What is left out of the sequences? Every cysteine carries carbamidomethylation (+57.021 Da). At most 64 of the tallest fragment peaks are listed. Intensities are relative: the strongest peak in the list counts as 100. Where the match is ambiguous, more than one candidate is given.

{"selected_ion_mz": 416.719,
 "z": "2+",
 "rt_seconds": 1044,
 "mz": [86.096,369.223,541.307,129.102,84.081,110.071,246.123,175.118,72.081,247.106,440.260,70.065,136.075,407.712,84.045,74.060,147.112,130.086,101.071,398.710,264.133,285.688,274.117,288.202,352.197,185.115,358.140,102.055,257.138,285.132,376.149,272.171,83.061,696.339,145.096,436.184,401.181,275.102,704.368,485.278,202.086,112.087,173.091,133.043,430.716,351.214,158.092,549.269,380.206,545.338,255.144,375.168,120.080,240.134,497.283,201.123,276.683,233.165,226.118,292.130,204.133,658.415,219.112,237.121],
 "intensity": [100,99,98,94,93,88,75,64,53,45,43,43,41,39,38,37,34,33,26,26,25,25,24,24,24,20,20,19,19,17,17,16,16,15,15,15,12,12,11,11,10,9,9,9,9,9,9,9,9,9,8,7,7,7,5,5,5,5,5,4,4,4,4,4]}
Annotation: 70.065 [imm P], 74.060 [imm T], 84.045 [imm Q-NH3], 101.071 [a1], 112.087 [imm R-NH3], 136.075 [imm Y], 158.092 [y1-NH3], 175.118 [y1], 255.144 [y2-NH3], 264.133 [a2], 272.171 [y2], 274.117 [b2-H2O], 275.102 [b2-NH3], 292.130 [b2], 351.214 [y3-H2O], 352.197 [y3-NH3], 369.223 [y3], 375.168 [b3-H2O], 376.149 [b3-NH3], 407.712 [precursor-H2O++], 440.260 [y4], 541.307 [y5], 704.368 [y6]
Match: QYTAPPR
Conf.: 0.99
Lower-ranked matches: none found
Modified residues: none
Elemental formula: C37H57N11O11
Share of listed intensity explained: 42%
Bonds covered: 6 of 6
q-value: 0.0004
Neutral mass: 831.423 Da
Residues whose order the peaks leave open: none

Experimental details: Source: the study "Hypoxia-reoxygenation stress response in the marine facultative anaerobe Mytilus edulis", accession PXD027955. The sample was taken from Mytilus edulis. Protein cleavage by trypsin. Analysis was carried out on Q Exactive.